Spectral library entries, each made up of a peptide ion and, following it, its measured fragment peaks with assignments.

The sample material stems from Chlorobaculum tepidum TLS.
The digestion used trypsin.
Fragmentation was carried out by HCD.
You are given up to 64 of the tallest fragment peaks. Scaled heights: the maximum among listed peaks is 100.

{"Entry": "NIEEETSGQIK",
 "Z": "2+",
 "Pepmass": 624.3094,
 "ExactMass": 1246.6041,
 "peaks": [[183.113, 12], [186.088, 2, "GQ internal"], [200.140, 100, "a2"], [201.123, 4], [211.108, 2, "b2-17"], [213.087, 2, "ET-18 internal"], [215.139, 3, "IE-28 internal"], [228.134, 21, "b2"], [231.098, 2, "ET internal"], [241.082, 4, "EE-18 internal"], [243.134, 3, "IE internal"], [259.093, 4, "EE internal"], [260.197, 4, "y2"], [273.120, 3, "SGQ internal"], [298.140, 1], [323.125, 2], [340.151, 2, "b3-17"], [342.130, 2], [357.178, 8, "b3"], [370.125, 2, "EEE-18 internal"], [370.246, 2, "y3-18"], [371.230, 2, "y3-17"], [374.168, 4, "TSGQ internal"], [382.160, 1], [388.136, 2, "EEE internal"], [388.257, 2, "y3"], [445.277, 9, "y4"], [453.162, 1], [471.173, 3], [485.200, 2], [486.220, 1, "b4"], [489.183, 1, "EEET internal"], [503.210, 2], [522.183, 1], [532.310, 11, "y5"], [540.194, 2], [558.206, 2], [572.281, 2], [596.234, 1], [597.216, 1], [598.282, 1], [614.242, 2], [632.253, 3], [633.357, 18, "y6"], [650.265, 2], [743.284, 2], [744.390, 5, "y7-18"], [761.296, 4], [762.400, 16, "y7"], [856.371, 2], [873.432, 6, "y8-18"], [874.381, 2], [891.442, 31, "y8"], [984.462, 3], [1002.473, 18, "y9-18"], [1020.484, 70, "y9"], [1030.469, 2], [1143.553, 9]]}
P(correct): 0.99

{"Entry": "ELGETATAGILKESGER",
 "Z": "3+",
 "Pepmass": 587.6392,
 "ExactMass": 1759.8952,
 "peaks": [[183.149, 11], [185.091, 13], [185.164, 23], [186.086, 16], [187.071, 34, "GE internal"], [197.128, 39], [199.181, 27], [199.964, 14], [200.139, 14], [201.123, 40], [212.104, 12], [213.087, 21], [213.160, 19], [215.138, 100, "a2"], [216.098, 14, "y4-17^2+"], [225.124, 15, "b2-18"], [227.102, 15], [228.133, 18], [230.077, 54], [251.143, 13], [272.171, 41], [284.986, 13], [288.120, 17, "GET internal"], [300.155, 17, "b3"], [305.865, 13], [317.218, 18], [329.182, 19], [333.156, 13], [336.867, 14], [341.145, 35], [385.220, 17], [414.270, 16], [431.357, 16], [448.214, 18, "y4"], [462.503, 16], [488.180, 61], [530.290, 19, "y10^2+"], [559.254, 29], [564.276, 27], [577.256, 46, "y5"], [580.815, 37, "y11^2+"], [616.333, 53, "y12^2+"], [666.858, 79, "y13^2+"], [675.350, 15], [705.351, 26, "y6"], [711.344, 68], [739.452, 17], [759.889, 62, "y15^2+"], [782.379, 51], [818.433, 74, "y7"], [847.433, 34], [863.430, 17], [945.446, 31], [961.483, 17], [988.539, 49, "y9"], [1059.573, 24, "y10"]]}
P(correct): 0.99

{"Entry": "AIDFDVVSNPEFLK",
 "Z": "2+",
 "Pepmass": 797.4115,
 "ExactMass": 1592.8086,
 "peaks": [[185.128, 38, "b2"], [187.107, 6, "VS internal"], [190.630, 6], [215.102, 7, "DV internal"], [227.102, 25, "PE internal"], [229.118, 11, "ID internal"], [235.108, 38, "DF-28 internal"], [244.208, 6], [260.197, 14, "y2"], [263.102, 28, "DF internal"], [300.155, 58, "b3"], [341.149, 6, "NPE internal"], [362.170, 10, "FDV internal"], [374.171, 39, "PEF internal"], [378.130, 68, "DFD internal"], [407.265, 28, "y3"], [428.178, 8, "SNPE internal"], [449.167, 8], [449.202, 8], [456.846, 7], [477.198, 20, "DFDV internal"], [487.255, 11, "PEFL internal"], [488.214, 10, "NPEF internal"], [527.254, 12], [548.236, 17], [562.252, 19, "b5"], [633.361, 100, "y5"], [656.303, 8], [673.366, 31], [730.374, 9, "y6-17"], [747.405, 19, "y6"], [786.456, 9], [834.436, 67, "y7"], [840.196, 7], [907.689, 7], [933.503, 84, "y8"], [975.272, 8], [1032.571, 37, "y9"], [1147.597, 40, "y10"], [1294.672, 10, "y11"], [1295.693, 8], [1409.694, 41, "y12"]]}
P(correct): 0.99

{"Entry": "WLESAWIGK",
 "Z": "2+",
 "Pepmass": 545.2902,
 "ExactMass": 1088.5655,
 "peaks": [[186.123, 6, "y2-18"], [187.087, 13], [199.181, 4], [200.143, 26], [201.124, 7], [204.134, 46, "y2"], [208.106, 4], [209.288, 4], [209.540, 4], [210.127, 5], [214.086, 4], [227.154, 15], [243.134, 6, "LE internal"], [246.157, 6], [255.149, 72], [256.518, 4], [258.125, 6, "AW internal"], [272.176, 99, "a2"], [283.145, 18], [288.119, 15, "ESA internal"], [300.171, 16, "b2"], [317.219, 38, "y3"], [345.156, 15, "SAW internal"], [372.611, 4], [383.193, 5], [384.193, 5], [385.123, 4], [389.259, 4], [412.187, 7], [428.193, 8], [446.204, 7], [456.188, 10], [458.240, 7, "SAWI internal"], [474.199, 24, "ESAW internal"], [481.207, 8], [499.218, 6], [503.298, 15, "y4"], [522.777, 7], [559.287, 9, "a5"], [569.274, 6, "b5-18"], [570.258, 6], [574.336, 8, "y5"], [587.283, 15, "b5"], [661.368, 40, "y6"], [715.395, 5], [748.398, 9], [772.398, 19, "y7-18"], [787.934, 5], [790.410, 100, "y7"], [802.148, 4], [903.493, 51, "y8"], [1007.982, 5]]}
P(correct): 0.99

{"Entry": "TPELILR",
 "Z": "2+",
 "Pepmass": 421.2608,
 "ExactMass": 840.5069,
 "peaks": [[181.097, 2, "b2-18"], [183.113, 6], [183.149, 2], [197.128, 2], [199.108, 38, "b2"], [199.181, 4, "LI-28 internal"], [201.123, 3], [211.108, 2], [212.139, 2], [215.139, 5, "EL-28 internal"], [222.859, 2], [226.155, 3], [227.103, 30, "PE internal"], [227.175, 4, "LI internal"], [228.170, 2], [240.135, 1], [243.134, 7, "EL internal"], [254.150, 8], [255.145, 16], [270.145, 2], [271.177, 10, "y2-17"], [272.158, 3], [272.172, 6], [288.155, 2], [288.203, 17, "y2"], [304.162, 3], [310.139, 3, "b3-18"], [325.224, 3], [326.010, 1], [327.701, 3], [328.151, 5, "b3"], [338.209, 2, "ELI-18 internal"], [340.187, 9, "PEL internal"], [356.219, 5, "ELI internal"], [361.732, 3, "y6-18^2+"], [363.220, 7], [370.738, 51, "y6^2+"], [384.262, 5, "y3-17"], [385.257, 6], [401.288, 30, "y3"], [412.254, 2, "precursor-18^2+"], [418.204, 2], [425.276, 2], [439.843, 2], [453.271, 3, "PELI internal"], [472.288, 50], [497.345, 2, "y4-17"], [514.372, 82, "y4"], [571.357, 16], [625.404, 12, "y5-18"], [627.629, 2], [628.378, 2], [630.700, 2], [643.351, 3], [643.415, 100, "y5"], [643.477, 3], [650.069, 2], [653.398, 2], [672.405, 40], [682.387, 4], [725.431, 7], [740.467, 30, "y6"], [740.537, 2], [743.442, 20]]}
P(correct): 0.99